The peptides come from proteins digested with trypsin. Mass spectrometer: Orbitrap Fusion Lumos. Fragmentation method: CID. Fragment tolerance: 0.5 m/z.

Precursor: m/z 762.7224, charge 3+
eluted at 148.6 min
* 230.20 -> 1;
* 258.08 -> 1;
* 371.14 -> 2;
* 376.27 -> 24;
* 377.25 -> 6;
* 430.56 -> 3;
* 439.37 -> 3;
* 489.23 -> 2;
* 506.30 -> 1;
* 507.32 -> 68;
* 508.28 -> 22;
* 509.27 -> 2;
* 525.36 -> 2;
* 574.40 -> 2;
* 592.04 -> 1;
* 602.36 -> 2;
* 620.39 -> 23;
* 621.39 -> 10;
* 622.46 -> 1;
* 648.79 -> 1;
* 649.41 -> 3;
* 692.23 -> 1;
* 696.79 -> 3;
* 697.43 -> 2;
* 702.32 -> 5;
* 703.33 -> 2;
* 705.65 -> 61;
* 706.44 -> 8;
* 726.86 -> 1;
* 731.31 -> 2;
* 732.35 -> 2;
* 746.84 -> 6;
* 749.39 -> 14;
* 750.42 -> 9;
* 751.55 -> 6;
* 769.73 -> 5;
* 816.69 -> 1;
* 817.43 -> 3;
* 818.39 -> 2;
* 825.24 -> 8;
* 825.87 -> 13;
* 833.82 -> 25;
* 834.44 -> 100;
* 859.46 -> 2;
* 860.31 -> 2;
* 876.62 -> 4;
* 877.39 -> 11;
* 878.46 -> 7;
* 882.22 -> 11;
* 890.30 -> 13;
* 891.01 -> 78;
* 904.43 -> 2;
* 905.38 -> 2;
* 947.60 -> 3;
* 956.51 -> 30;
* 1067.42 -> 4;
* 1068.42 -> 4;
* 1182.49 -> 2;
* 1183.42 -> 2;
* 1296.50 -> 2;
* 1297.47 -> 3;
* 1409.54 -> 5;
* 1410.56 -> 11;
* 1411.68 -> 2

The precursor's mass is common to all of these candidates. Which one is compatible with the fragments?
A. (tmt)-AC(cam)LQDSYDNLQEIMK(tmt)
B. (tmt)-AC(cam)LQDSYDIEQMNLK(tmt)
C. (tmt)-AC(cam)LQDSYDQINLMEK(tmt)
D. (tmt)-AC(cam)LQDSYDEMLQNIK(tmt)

(tmt)-AC(cam)LQDSYDNLQEIMK(tmt) (A).

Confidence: near certain, 99%
Peak identities: y1 +K(tmt) (376.27), y2 +M (507.32), y3 +I (620.39), y4 +E (749.39), y5 +Q (877.39), y5(2+) (439.37), b4 (702.32), b5 +D (817.43), b6 +S (904.43), b7 +Y (1067.42), b8 +D (1182.49), b9 +N (1296.50), b10 +L (1409.54), b10(2+) (705.65), b12(2+) +QE (833.82), b13(2+) +I (890.30), y2-H2O (489.23), y3-H2O (602.36), y4-H2O (731.31), b7-H2O(2+) (525.36), b12-H2O(2+) or b12-NH3(2+) (825.24), y1+i (377.25), y2+i (508.28), y3+i (621.39), b4+i (703.33), y4-H2O+i (732.35), b5+i (818.39), y5+i (878.46), b8+i (1183.42)